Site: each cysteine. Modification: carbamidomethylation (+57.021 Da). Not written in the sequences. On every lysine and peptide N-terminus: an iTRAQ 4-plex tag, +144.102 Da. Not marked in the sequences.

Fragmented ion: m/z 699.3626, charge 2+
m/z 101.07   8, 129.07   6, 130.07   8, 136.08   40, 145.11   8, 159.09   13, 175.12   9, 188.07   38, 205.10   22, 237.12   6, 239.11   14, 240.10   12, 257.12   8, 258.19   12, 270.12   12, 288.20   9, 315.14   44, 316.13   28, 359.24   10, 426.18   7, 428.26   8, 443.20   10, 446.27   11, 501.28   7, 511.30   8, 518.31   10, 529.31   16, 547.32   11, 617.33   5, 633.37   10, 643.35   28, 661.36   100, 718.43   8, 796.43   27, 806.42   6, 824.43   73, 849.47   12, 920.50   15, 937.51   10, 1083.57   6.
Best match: LTSTNYIQQW (confidence 99%)
Theoretical neutral mass: 1396.7109 Da; Explained intensity: 72%; Bond coverage: 8 of 9; Measured neutral mass: 1396.711 Da; Residues the ladder does not order: none
Peak identities: 661.36 = b5, 824.43 = b6, 315.14 = y2-H2O, 136.08 = imm(Y), 643.35 = b5-H2O, 316.13 = y2-NH3, 796.43 = a6, 205.10 = y1, 529.31 = b4-H2O, 159.09 = imm(W), 258.19 = b1, 446.27 = b3, 547.32 = b4, 937.51 = b7, 359.24 = b2, 633.37 = a5, 443.20 = y3-H2O, 101.07 = imm(Q), 257.12 = internal-QQ, 145.11 = cleaved tag, 428.26 = b3-H2O, 806.42 = b6-H2O

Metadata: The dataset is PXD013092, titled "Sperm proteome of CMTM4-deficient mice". The sample comes from Mus musculus. The sample: material: sperm; itraq mix: Cmtm4 knockout and wild type. Digestion: trypsin. The instrument used was Q Exactive.